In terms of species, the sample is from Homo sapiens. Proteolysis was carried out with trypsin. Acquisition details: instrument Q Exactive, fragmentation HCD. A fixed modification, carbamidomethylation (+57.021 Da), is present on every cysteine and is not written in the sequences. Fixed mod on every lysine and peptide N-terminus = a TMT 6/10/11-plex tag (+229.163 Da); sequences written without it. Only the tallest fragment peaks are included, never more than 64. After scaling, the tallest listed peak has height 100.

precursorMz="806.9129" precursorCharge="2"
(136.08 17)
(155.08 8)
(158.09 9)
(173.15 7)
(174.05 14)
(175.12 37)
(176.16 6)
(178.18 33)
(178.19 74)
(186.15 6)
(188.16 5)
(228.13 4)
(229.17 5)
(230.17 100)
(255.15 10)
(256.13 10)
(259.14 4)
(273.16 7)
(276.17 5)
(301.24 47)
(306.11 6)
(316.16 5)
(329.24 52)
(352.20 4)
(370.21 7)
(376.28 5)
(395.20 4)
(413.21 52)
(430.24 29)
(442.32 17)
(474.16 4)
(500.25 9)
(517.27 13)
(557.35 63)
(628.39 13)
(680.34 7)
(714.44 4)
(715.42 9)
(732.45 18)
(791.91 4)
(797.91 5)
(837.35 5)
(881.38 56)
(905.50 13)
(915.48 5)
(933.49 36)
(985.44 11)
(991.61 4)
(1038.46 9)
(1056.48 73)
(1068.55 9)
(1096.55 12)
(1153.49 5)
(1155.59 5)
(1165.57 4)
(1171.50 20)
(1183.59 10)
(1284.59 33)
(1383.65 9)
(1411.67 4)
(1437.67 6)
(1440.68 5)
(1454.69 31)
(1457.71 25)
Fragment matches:
230.17: cleaved tag
1056.48: y9
557.35: b3
881.38: y7-NH3
329.24: b1
413.21: y4-NH3
301.24: a1
175.12: y1
933.49: b6
1284.59: y11
430.24: y4
1171.50: y10
136.08: imm(Y)
442.32: b2
905.50: a6
517.27: y5
628.39: b4
1096.55: b7
985.44: y8
1183.59: b8
256.13: internal PGT
715.42: b5
1068.55: a7
1038.46: y9-H2O
500.25: y5-NH3
158.09: y1-NH3
155.08: internal PG
680.34: y6
306.11: internal SW[Dioxidation]
915.48: b6-H2O
316.16: y3-NH3
1155.59: a8
276.17: y2
797.91: parent-H2O²⁺
1153.49: y10-H2O
1165.57: b8-H2O
259.14: y2-NH3
Top candidate: VLDASW[Dioxidation]YSPGTR
Chance of being right: 0.90
PTMs: dioxidation on W6 | Precursor mass error: +1.0 ppm | Bond coverage: 10 of 11 | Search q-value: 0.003 | Species: Homo sapiens | Precursor neutral mass: 1611.811 Da